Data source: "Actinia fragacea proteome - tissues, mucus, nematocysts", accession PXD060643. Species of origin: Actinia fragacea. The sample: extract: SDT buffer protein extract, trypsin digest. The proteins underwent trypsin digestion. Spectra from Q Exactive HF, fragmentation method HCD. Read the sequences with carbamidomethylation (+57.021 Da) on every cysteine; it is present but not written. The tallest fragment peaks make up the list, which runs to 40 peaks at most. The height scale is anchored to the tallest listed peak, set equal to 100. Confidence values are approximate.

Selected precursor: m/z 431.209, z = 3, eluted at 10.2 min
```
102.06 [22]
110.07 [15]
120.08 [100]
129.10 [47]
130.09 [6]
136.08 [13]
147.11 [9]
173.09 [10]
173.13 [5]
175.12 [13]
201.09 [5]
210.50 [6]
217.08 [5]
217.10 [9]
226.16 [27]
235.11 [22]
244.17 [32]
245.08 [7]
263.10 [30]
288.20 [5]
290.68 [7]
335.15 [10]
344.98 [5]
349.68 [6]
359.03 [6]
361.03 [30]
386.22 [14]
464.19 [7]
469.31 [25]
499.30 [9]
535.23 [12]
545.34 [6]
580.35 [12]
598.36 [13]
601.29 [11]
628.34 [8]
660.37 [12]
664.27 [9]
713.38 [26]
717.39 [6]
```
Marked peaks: y1 +R at 175.12; y2 +C at 335.15; y3 +E at 464.19; y4 +A at 535.23; y5 +E at 664.27; b3 +RQT at 386.22; b4 +L at 499.30; b5 +E at 628.34; imm E at 102.06
Sequences that fit: {"RQTLEEAECR": "90%"}
Calculated monoisotopic mass: 1290.5986 Da | Share of listed intensity explained: 17% | Bonds covered: 7 of 9 | Protein: Tropomyosin-like (LOC116303629, A0A6P8IPS3) | Neutral mass: 1290.605 Da | Peptide ends: one end was not made by the enzyme